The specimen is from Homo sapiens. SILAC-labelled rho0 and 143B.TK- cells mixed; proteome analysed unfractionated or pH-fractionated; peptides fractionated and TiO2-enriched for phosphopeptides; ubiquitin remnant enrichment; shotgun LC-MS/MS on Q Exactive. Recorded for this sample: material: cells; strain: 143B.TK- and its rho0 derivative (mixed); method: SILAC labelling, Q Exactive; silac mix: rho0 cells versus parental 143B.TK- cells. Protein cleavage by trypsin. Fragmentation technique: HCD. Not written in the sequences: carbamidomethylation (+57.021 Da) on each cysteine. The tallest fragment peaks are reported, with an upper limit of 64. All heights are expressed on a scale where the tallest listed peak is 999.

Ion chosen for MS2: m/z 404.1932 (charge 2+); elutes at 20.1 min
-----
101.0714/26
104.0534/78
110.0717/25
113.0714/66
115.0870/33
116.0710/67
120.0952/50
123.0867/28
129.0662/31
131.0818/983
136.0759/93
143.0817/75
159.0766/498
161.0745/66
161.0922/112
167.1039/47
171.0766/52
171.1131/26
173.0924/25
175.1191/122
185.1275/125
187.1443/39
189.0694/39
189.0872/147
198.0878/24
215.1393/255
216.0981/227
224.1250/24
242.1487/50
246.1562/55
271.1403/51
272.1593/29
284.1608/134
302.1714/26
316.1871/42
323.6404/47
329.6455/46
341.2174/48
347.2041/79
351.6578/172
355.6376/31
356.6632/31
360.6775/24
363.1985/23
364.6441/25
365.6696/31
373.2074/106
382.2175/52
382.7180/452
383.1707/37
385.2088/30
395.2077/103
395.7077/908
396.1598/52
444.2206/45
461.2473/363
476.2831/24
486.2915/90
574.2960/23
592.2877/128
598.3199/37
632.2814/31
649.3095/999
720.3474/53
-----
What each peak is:
y1 +R 175.1191
y2 +A 246.1562
y3 +T 347.2041
y4 +N 461.2473
y5 +M 592.2877
y6 +G 649.3095
y7 +A 720.3474
y7²⁺ 360.6775
b2 +SA 159.0766
b3 +G 216.0981
y4-NH3 444.2206
y6-NH3 632.2814
b3-H2O 198.0878
a2 131.0818
internal AG-CO 101.0714
internal AG 129.0662
internal GM-CO 161.0745
internal TA 173.0924
internal GM 189.0694
M immonium 104.0534
Leading candidate: SAGMNTAR, probability 0.99
Modified residues: none
Elemental formula: C30H54N12O12S
Precursor mass error: +1.7 ppm
Explained intensity: 50%
Bonds covered: 7 of 7
Protein match: Tryptophan--tRNA ligase, mitochondrial (WARS2, Q9UGM6)
Position in protein: 294-301
Species: Homo sapiens
Order not shown by the fragments: none